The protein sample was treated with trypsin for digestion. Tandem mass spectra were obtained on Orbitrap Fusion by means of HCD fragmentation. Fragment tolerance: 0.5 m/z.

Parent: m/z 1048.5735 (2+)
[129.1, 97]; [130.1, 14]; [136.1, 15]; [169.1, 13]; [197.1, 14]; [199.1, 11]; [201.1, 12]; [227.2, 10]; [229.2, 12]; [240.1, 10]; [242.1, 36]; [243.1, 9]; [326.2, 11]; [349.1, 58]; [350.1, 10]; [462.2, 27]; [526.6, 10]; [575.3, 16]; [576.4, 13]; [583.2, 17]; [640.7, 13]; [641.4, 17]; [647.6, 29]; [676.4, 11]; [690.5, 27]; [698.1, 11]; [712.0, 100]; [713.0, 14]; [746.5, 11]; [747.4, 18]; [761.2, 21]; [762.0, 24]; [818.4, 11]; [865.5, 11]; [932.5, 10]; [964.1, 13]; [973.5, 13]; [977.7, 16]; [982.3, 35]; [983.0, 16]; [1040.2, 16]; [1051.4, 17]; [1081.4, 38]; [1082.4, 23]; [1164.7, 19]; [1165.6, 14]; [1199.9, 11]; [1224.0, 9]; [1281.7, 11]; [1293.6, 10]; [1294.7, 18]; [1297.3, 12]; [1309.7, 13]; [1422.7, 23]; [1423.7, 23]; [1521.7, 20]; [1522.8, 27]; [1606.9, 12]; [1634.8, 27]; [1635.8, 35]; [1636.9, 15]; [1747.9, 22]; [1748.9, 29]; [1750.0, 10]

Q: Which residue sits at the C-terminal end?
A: Aspartate (D)

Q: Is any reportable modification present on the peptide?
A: None.

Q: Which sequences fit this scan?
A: AAPVELRQWLEEVLLKSD
Certainty: confident, 99%

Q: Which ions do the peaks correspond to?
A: b12^2 (712.0), y3 (349.1), b17^2 (982.3), b15 iso1 (1748.9), b14 (1634.8), y4 (462.2), b12 (1422.7), b12 iso1 (1423.7), b15 (1747.9), b13 (1521.7), b10 (1164.7), b9 (1051.4), y5 (575.3), y16^2 (977.7), b10 iso1 (1165.6), b8 (865.5), b11 (1293.6), y8 (932.5), y3 iso1 (350.1), b3 (240.1)